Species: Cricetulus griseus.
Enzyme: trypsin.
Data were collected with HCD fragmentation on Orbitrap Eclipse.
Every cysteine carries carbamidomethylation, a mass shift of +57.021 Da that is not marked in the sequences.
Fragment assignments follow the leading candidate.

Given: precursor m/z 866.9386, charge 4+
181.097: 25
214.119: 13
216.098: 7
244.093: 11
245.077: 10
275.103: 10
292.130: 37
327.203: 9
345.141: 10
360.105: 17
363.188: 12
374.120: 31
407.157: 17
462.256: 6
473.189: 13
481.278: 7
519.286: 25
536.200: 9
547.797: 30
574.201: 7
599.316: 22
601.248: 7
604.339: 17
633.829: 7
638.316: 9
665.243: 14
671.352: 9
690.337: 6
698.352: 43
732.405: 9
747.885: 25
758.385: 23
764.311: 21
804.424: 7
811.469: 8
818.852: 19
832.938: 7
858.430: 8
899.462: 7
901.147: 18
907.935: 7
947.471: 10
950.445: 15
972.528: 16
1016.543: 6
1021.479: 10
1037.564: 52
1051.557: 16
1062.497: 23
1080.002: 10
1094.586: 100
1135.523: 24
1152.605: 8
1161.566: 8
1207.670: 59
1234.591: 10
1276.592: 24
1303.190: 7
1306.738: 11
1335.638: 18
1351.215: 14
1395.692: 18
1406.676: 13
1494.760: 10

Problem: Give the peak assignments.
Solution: 363.19 is y3 | 462.26 is y4 | 599.32 is y5 | 811.47 is y7 | 1037.56 is y9 | 519.29 is y9²⁺ | 1094.59 is y10 | 547.80 is y10²⁺ | 1207.67 is y11 | 604.34 is y11²⁺ | 1306.74 is y12 | 972.53 is y18²⁺ | 1351.22 is y25²⁺ | 901.15 is y25³⁺ | 292.13 is b2 | 407.16 is b3 | 536.20 is b4 | 665.24 is b5 | 764.31 is b6 | 907.94 is b16²⁺ | 1080.00 is b19²⁺ | 275.10 is b2-NH3 | 216.10 is int. TN | 244.09 is int. QD | 245.08 is int. DE | 345.14 is int. TNE | 374.12 is int. DEE | 473.19 is int. DEEV | 638.32 is int. PPVTNE | 671.35 is int. PPPEHI

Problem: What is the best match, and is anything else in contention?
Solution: YQDEEVPPPEHISPPVTNEVLGPELVHVSEK (99%)

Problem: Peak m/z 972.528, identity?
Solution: That peak, m/z 972.528, is y18²⁺: the last 18 residues (PPVTNEVLGPELVHVSEK), charge 2+.

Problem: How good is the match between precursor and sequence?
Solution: Theoretical m/z = 866.9360, thus error = +3.0 ppm.